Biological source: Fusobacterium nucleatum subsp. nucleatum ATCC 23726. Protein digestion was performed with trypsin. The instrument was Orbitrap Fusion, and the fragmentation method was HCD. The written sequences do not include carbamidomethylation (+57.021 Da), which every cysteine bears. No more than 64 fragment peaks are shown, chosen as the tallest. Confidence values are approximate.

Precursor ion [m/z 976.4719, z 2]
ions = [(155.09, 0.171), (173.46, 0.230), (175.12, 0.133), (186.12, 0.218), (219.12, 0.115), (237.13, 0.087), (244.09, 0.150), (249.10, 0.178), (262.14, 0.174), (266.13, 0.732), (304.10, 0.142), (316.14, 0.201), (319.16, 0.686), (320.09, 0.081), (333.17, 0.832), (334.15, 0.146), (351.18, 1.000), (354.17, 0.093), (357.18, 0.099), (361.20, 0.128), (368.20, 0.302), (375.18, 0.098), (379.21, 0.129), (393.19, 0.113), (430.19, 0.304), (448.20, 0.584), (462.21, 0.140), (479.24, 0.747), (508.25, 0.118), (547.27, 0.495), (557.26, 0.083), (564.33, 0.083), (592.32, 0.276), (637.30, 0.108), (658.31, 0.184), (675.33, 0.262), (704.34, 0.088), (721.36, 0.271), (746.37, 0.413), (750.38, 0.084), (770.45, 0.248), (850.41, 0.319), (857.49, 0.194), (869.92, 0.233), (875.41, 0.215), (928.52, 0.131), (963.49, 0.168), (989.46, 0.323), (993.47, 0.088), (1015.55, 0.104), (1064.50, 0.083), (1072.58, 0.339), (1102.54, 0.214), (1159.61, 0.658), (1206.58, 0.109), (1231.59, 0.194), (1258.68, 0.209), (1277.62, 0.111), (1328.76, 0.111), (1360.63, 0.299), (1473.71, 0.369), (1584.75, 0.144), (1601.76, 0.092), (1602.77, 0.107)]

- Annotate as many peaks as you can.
  262.14 = y_2 +DK; 319.16 = y_3 +G; 448.20 = y_4 +E; 547.27 = y_5 +V; 675.33 = y_6 +Q; 746.37 = y_7 +A; 875.41 = y_8 +E; 989.46 = y_9 +N; 1102.54 = y_10 +L; 1231.59 = y_11 +E; 1360.63 = y_12 +E; 1473.71 = y_13 +L; 1601.76 = y_14 +Q; 869.92 = y_15(2+) +H; 351.18 = b_3 +NVH; 479.24 = b_4 +Q; 592.32 = b_5 +L; 721.36 = b_6 +E; 850.41 = b_7 +E; 963.49 = b_8 +L; 1206.58 = b_10 +NE; 1277.62 = b_11 +A; 430.19 = y_4-H2O; 658.31 = y_6-NH3; 1584.75 = y_14-NH3; 333.17 = b_3-H2O; 334.15 = b_3-NH3; 462.21 = b_4-NH3; 704.34 = b_6-NH3; 186.12 = a_2; 564.33 = a_5; 237.13 = internal VH; 244.09 = internal NE; 266.13 = internal HQ; 357.18 = internal ELN; 379.21 = internal HQL; 508.25 = internal HQLE; 1602.77 = y_14 13C

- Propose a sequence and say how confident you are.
  NVHQLEELNEAQVEGDK
Confidence in the match: confident, 99%

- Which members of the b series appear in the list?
  b3, b4, b5, b6, b7, b8, b10 and b11.

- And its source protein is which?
  Elongation factor Ts (tsf, Q8R600), residues 106 to 122.

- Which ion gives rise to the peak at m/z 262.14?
  m/z 262.14 corresponds to y_2, i.e. the last 2 residues (DK), charge 1+.

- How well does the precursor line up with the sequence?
  Compared with the calculated m/z (976.4714), the error amounts to +0.5 ppm.